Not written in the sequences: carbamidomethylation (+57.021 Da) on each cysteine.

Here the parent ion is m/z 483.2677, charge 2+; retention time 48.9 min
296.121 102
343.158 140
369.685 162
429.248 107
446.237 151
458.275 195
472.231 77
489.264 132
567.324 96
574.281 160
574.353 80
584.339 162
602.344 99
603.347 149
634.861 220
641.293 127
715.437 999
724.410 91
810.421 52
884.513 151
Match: SYIINIDK (90%)
Molecular formula: C44H72N10O14
Calculated mass: 964.5229 Da
Error: -2.2 ppm
Intensity explained: 47%
Bonds covered: 3 of 7
Precursor neutral mass: 964.521 Da
Peak annotations:
y4: 489.264
y5: 602.344
y6: 715.437
y4-NH3: 472.231
y5-H2O: 584.339
b5-NH3: 574.281

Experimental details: Taxon: Flavobacterium johnsoniae. Recorded for this sample: medium: CYE medium. Cleaved with trypsin. Instrument for these spectra: timsTOF Pro.